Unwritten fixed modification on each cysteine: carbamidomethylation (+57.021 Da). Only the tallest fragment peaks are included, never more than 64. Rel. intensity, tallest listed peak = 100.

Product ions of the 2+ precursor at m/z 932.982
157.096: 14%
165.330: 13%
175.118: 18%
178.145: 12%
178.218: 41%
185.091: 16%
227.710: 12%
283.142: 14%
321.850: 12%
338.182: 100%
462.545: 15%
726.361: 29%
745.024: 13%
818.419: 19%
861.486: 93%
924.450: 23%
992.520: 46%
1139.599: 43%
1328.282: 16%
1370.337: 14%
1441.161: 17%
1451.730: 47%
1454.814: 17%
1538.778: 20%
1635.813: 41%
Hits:
1) TKPSPSQFMPLVVDYR, probability 99%
Modifications: none
Chemical formula: C85H133N21O24S
Bond coverage: 8 of 15
Protein: Polyribonucleotide nucleotidyltransferase 1, mitochondrial (PNPT1, Q8TCS8)
Protein positions: 88-103
Observed mass: 1863.949 Da
Residues whose order the peaks leave open: T1-K2, P5-Q7, P10-D14
Ions assigned:
internal PS-CO 157.10
y1 175.12
internal PS 185.09
y2 338.18
y12++ 726.36
y14++ 818.42
y7 861.49
y8 992.52
y9 1139.60
y12 1451.73
y13 1538.78
y14 1635.81

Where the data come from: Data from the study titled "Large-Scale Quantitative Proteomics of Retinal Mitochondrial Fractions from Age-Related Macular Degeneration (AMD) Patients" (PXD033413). organism=Homo sapiens. Recorded for this sample: material: retinal pigment epithelium, organelle-enriched fraction; clinical group: early AMD (Minnesota Grading System stage 2). The digest was prepared with trypsin. Spectrometer: Orbitrap Fusion Lumos.